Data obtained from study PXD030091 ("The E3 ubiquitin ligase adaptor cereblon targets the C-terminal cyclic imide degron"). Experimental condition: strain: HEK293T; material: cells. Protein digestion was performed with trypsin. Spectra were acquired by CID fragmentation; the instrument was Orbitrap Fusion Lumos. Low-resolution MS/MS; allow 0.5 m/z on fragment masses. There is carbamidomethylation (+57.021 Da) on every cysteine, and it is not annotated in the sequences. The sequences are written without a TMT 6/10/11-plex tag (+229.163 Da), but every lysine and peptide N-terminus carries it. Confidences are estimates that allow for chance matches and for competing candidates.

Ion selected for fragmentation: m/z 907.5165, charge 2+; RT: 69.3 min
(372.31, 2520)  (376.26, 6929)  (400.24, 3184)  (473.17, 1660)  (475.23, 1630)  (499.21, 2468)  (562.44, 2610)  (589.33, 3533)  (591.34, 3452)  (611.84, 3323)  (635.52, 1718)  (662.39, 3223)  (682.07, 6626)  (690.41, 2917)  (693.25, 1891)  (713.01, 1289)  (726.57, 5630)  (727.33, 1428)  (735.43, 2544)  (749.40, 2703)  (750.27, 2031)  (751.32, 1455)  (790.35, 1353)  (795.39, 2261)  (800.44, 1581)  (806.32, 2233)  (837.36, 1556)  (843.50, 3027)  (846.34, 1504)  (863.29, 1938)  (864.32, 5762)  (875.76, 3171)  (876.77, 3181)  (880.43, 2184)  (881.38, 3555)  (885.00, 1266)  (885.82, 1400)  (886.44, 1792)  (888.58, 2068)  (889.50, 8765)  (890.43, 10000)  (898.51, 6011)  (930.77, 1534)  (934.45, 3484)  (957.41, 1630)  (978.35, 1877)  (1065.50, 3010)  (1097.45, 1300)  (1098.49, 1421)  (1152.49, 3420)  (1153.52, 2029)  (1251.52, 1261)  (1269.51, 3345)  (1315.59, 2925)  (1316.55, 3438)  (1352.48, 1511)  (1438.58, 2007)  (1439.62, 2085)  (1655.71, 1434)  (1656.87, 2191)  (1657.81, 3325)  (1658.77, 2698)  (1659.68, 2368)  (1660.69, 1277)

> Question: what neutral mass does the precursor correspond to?
Take the m/z, subtract 1.00728, multiply what remains by 2, and you get 1813.018 Da.

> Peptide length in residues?
A total of 12 residues.

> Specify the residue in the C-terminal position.
Residue: lysine (K).

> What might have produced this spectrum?
GLVYSSNFQNVK
Confidence in the match: 0.99
Close rivals: none

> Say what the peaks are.
- 376.26: y1
- 475.23: y2
- 589.33: y3
- 864.32: y5
- 1065.50: y7
- 1152.49: y8
- 1315.59: y9
- 400.24: b2
- 499.21: b3
- 662.39: b4
- 749.40: b5
- 1097.45: b8
- 1438.58: b11
- 372.31: a2
- 898.51: precursor-H2O^2+
- 1153.52: y8 M+1
- 1439.62: b11 M+1

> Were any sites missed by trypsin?
No missed sites.

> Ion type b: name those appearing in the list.
b2, b3, b4, b5, b8 and b11.

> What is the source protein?
28S rRNA (cytosine-C(5))-methyltransferase (NSUN5, Q96P11, Homo sapiens), residues 23 to 34.